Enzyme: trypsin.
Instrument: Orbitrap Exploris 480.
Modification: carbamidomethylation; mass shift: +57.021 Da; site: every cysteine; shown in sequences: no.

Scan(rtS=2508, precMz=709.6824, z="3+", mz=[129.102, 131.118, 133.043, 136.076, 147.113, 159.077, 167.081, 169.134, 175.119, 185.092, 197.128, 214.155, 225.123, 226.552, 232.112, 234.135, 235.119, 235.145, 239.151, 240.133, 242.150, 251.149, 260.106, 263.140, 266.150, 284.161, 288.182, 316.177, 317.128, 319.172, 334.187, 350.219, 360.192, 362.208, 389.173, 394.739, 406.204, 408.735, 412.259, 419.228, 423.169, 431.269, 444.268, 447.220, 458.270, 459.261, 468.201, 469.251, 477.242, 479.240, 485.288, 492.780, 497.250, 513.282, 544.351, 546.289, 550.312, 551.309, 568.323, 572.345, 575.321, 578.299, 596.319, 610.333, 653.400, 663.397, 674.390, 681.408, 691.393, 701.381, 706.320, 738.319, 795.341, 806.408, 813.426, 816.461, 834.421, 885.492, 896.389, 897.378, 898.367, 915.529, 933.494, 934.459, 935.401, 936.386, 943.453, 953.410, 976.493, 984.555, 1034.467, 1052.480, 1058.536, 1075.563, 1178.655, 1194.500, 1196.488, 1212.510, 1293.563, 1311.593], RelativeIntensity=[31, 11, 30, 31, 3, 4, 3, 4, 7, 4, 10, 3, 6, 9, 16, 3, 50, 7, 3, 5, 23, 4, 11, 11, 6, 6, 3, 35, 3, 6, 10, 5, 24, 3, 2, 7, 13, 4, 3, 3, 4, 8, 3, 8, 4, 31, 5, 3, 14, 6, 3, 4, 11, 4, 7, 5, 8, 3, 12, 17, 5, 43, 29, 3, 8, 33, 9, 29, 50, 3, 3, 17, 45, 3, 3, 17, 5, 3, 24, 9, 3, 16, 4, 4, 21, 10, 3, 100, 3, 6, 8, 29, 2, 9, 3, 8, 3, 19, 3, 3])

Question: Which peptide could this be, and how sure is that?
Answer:
* LQKPSVYVCVGTGCTASGSR | 0.99

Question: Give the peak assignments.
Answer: immonium C(cam) at 133.043 | immonium Y at 136.076 | int. GT at 159.077 | int. PS-H2O at 167.081 | y(1) at 175.119 | int. PS at 185.092 | a(2) at 214.155 | b(2)-NH3 at 225.123 | int. VC-CO at 232.112 | int. VY-CO at 235.145 | b(2) at 242.150 | int. VC at 260.106 | int. VY at 263.140 | int. PSV-H2O at 266.150 | int. PSV at 284.161 | int. CVG at 317.128 | y(3) at 319.172 | int. VYV at 362.208 | y(4) at 406.204 | b(7)^2 at 408.735 | int. KPSV at 412.259 | int. YVC at 423.169 | b(8)^2 at 458.270 | y(10)-H2O^2 at 468.201 | y(5) at 477.242 | int. PSVYV at 546.289 | b(6) at 653.400 | int. PSVYVC at 706.320 | y(7) at 738.319 | y(8) at 795.341 | b(7) at 816.461 | y(9) at 896.389 | b(8) at 915.529 | y(10)-H2O at 935.401 | y(10)-NH3 at 936.386 | y(18)^2 at 943.453 | y(10) at 953.410 | y(11)-H2O at 1034.467 | y(11) at 1052.480 | b(9)-NH3 at 1058.536 | b(9) at 1075.563 | y(12)-H2O at 1194.500 | y(12) at 1212.510 | y(13)-H2O at 1293.563

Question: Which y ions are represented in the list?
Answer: y1, y3, y4, y5, y7, y8, y9, y10, y11, y12 and y18.

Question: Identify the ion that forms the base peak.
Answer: The signal at m/z 953.410 corresponds to y(10), namely the last 10 residues (GTGCTASGSR), charge 1+.

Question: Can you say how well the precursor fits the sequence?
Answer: The calculated m/z is 709.6822, so the error is +0.2 ppm.